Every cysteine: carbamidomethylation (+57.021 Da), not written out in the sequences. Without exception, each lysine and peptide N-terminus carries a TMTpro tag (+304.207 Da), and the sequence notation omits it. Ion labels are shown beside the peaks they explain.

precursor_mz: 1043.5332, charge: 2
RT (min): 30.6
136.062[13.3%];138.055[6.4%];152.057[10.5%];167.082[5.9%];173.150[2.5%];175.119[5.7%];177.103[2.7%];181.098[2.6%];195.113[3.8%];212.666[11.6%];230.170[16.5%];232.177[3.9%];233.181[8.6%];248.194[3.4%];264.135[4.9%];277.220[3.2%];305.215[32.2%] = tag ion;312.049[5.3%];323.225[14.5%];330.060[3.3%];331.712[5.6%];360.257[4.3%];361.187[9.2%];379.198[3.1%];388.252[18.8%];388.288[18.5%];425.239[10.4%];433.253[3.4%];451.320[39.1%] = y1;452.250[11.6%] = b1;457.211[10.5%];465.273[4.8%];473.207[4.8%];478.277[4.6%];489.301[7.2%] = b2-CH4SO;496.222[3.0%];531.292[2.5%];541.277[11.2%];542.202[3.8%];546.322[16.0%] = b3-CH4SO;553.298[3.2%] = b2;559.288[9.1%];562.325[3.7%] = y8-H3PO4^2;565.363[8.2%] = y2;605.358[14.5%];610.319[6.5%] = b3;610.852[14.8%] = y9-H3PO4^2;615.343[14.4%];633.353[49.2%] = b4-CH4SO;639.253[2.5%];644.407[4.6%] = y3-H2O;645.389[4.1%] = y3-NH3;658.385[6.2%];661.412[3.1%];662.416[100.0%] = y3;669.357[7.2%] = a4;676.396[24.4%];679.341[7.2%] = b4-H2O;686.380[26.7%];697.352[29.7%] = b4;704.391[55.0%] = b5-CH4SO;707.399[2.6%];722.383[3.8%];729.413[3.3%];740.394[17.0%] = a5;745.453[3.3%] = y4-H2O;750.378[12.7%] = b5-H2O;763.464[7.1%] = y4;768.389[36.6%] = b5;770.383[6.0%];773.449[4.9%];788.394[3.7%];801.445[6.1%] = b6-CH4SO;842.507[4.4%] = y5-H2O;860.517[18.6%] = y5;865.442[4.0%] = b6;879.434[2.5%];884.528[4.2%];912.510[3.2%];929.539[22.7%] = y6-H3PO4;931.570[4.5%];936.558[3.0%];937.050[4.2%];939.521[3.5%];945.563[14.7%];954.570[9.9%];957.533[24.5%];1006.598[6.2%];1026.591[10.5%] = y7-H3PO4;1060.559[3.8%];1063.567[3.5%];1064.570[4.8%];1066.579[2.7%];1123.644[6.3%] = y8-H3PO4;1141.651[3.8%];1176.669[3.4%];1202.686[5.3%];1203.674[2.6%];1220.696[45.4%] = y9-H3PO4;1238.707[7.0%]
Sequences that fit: {"M(ox)TGSAPPPS(ph)PTPNK": "99%"}
Theoretical neutral mass: 2085.0463 Da; Mass error: +2.7 ppm; Share of listed intensity explained: 55%; Bond coverage: 11 of 13; Source protein: Zinc finger MYM-type protein 2 (Zmym2, Q9CU65); Protein positions: 829-842; Organism: Mus musculus; Residues the ladder does not order: P7-S9

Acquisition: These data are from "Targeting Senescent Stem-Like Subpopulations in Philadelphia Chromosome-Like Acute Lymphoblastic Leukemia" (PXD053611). In terms of species, the sample is from Mus musculus. Experimental condition: run type: fraction series; material: leukemia cells from xenograft; health: CRLF2-rearranged Ph-like B-cell acute lymphoblastic leukemia; treatment: ruxolitinib in vivo; extract: TiO2 phosphopeptide enrichment; mixed channels: ruxolitinib 0, 3, 7, 28, 56 days in two xenograft models; fraction: 18. Digestion was done with trypsin. Fragmentation was carried out by HCD, with Q Exactive HF as the instrument.